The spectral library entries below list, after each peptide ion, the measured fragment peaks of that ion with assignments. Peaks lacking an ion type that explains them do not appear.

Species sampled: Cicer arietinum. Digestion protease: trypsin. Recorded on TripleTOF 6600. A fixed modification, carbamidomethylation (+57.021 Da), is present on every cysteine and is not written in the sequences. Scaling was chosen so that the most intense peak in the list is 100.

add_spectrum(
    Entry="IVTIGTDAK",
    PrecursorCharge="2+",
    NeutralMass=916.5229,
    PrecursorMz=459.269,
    msms=[(705.377,100,"y7"),(185.165,28,"a2"),(213.161,24,"b2"),(604.333,18,"y6"),(804.442,16,"y8"),(491.250,15,"y5"),(218.148,7,"y2"),(130.085,5,"y1-NH3"),(215.139,5,"internal-TI"),(345.138,5,"internal-GTDA"),(434.223,5,"y4"),(687.358,5,"y7-H2O"),(786.439,5,"y8-H2O"),(159.074,3,"internal-GT"),(187.071,3,"internal-DA"),(296.200,3,"b3-H2O"),(333.173,3,"y3"),(387.190,3,"internal-IGTD"),(393.725,3,"y8-H2O++"),(753.421,3,"b8-H2O")]
)
Chance of being right: 99%

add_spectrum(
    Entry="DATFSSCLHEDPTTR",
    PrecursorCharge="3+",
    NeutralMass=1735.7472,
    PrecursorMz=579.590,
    msms=[(474.267,100,"y4"),(159.076,49,"a2"),(1302.571,46,"y11"),(725.323,35,"y12++"),(855.394,32,"y7"),(187.070,29,"b2"),(608.271,26,"y10++"),(589.291,20,"y5"),(718.332,17,"y6"),(221.126,17,"internal-TF-CO"),(249.123,14,"internal-TF"),(288.117,14,"b3"),(270.108,12,"b3-H2O"),(175.116,9,"y1"),(260.126,9,"a3"),(428.199,9,"y7++"),(642.786,9,"y11-H2O++"),(456.253,6,"y4-H2O"),(968.487,6,"y8"),(1215.544,2,"y10")]
)
Chance of being right: 99%

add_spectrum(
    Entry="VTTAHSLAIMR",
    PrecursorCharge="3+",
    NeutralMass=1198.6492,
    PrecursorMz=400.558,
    msms=[(999.538,100,"y9"),(173.127,49,"a2"),(1100.587,49,"y10"),(490.278,35,"y4"),(690.401,35,"y6"),(491.268,28,"y9-H2O++"),(201.124,21,"b2"),(306.163,21,"y2"),(419.238,21,"y3"),(827.455,21,"y7"),(158.092,14,"y1-NH3"),(209.105,14,"internal-AH"),(414.236,14,"y7++"),(541.788,14,"y10-H2O++"),(898.496,14,"y8"),(809.432,6,"y7-H2O")]
)
Chance of being right: 99%

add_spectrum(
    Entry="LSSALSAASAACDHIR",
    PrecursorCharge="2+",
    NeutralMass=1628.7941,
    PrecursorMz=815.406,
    msms=[(1158.536,100,"y11"),(929.425,72,"y8"),(1000.463,65,"y9"),(1071.508,49,"y10"),(425.265,45,"y3"),(1271.620,31,"y12"),(771.355,24,"y6"),(842.395,24,"y7"),(341.184,20,"b4-H2O"),(270.145,14,"b3-H2O"),(700.320,14,"y5"),(359.192,13,"b4"),(228.099,12,"internal-SSA-H2O"),(201.124,10,"b2"),(1629.804,10,"parent"),(472.273,9,"b5"),(982.461,9,"y9-H2O"),(444.285,8,"a5"),(331.199,8,"a4"),(540.283,8,"y4"),(1140.515,7,"y11-H2O"),(246.110,6,"internal-SSA"),(1053.482,5,"y10-H2O"),(612.342,5,"b7-H2O"),(911.419,5,"y8-H2O"),(288.156,5,"b3"),(983.421,5,"y9-NH3"),(159.075,4,"internal-SA"),(912.392,4,"y8-NH3"),(541.302,4,"b6-H2O"),(1342.658,4,"y13"),(630.353,3,"b7"),(1253.625,3,"y12-H2O"),(636.307,3,"y12++"),(683.296,3,"y5-NH3"),(1429.692,3,"y14")]
)
Chance of being right: 99%

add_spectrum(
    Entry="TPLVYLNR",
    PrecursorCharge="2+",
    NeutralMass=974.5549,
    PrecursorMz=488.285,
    msms=[(664.375,100,"y5"),(777.454,63,"y6"),(565.309,60,"y4"),(437.752,19,"y7++"),(183.150,14,"internal-PL-CO"),(199.106,14,"b2"),(402.240,14,"y3"),(211.145,13,"internal-PL"),(874.515,12,"y7"),(171.115,10,"a2"),(310.210,10,"internal-PLV"),(312.192,8,"b3"),(411.253,8,"b4"),(479.282,8,"parent-H2O++"),(175.118,6,"y1"),(158.089,4,"y1-NH3"),(181.098,4,"b2-H2O"),(669.392,4,"b6-H2O"),(760.437,2,"y6-NH3")]
)
Chance of being right: 99%